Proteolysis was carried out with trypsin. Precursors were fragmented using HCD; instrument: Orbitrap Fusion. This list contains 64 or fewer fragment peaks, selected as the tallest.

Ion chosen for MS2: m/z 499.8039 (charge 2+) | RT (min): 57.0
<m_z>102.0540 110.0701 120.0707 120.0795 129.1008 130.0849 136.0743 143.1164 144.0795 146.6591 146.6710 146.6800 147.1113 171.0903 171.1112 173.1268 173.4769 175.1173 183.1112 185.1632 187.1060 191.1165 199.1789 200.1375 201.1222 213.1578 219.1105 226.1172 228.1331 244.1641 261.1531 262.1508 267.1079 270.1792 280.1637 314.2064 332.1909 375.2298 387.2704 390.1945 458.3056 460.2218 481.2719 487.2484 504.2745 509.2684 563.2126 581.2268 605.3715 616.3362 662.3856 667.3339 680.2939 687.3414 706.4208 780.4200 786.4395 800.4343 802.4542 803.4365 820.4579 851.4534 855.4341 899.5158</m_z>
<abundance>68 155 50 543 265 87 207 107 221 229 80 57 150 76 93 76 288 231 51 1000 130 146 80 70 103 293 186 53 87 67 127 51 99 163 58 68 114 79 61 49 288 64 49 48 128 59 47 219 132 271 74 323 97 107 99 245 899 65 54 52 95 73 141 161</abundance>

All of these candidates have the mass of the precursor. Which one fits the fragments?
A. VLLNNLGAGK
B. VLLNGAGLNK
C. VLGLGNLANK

The answer is C. Looking at matched b and y ions, we get 6 for A, 6 for B and 9 for C.

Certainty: very high, 99%
Labelled peaks:
- 185.1632: a2
- 786.4395: y8
- 213.1578: b2
- 616.3362: y6
- 129.1008: y1-H2O
- 270.1792: b3
- 899.5158: y9
- 147.1113: y1
- 261.1531: y2
- 332.1909: y3
- 130.0849: y1-NH3
- 228.1331: int GLG
- 280.1637: y5²⁺